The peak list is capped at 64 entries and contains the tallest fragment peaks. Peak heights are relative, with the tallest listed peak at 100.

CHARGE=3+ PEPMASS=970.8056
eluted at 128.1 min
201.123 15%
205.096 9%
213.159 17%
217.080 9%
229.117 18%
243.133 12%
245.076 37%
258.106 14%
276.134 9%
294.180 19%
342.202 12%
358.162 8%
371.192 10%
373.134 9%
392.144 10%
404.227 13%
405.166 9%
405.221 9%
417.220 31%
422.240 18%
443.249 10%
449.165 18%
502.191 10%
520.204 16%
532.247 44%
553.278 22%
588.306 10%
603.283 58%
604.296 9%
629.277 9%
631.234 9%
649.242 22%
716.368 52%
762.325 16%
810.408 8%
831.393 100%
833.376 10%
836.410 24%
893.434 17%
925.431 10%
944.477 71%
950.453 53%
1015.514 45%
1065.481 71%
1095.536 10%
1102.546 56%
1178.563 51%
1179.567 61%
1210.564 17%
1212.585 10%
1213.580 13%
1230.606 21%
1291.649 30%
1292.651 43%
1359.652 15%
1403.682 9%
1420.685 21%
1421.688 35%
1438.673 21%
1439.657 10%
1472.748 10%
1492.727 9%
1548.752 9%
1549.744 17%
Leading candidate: LVETYGFDGLDIDLEQSAIDLADNQR (near certain)
Modified residues: none | Molecular formula: C126H196N32O47 | Monoisotopic mass: 2909.3931 Da | Mass error: +0.7 ppm | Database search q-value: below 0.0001 | Source protein: chitinase (chiC, Q9I1H5) | Precursor neutral mass: 2909.395 Da
Annotation: 417.220: y3, 532.247: y4, 603.283: y5, 716.368: y6, 831.393: y7, 944.477: y8, 1015.514: y9, 1102.546: y10, 1230.606: y11, 1359.652: y12, 213.159: b2, 342.202: b3, 443.249: b4, 810.408: b7, 925.431: b8, 1095.536: b10, 1210.564: b11, 1438.673: b13, 1212.585: y11-H2O, 1213.580: y11-NH3, 588.306: b5-H2O, 201.123: VE-CO internal, 205.096: GF internal, 229.117: VE internal, 243.133: LE internal, 258.106: EQ internal, 358.162: DLE internal, 371.192: LEQ internal

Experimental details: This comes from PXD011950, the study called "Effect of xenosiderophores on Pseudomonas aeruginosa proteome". Sample organism: Pseudomonas aeruginosa PAO1. The study asks how Pseudomonas aeruginosa changes its proteome when it senses siderophores made by other microbes (xenosiderophores). PAO1 was grown under iron starvation with or without different xenosiderophores, and cell lysates were analysed by shotgun proteomics in biological triplicates. Sample details: strain: PAO1; material: cell lysate; medium: iron-starvation medium. Digestion of the proteins employed trypsin. For these measurements the instrument was Q Exactive.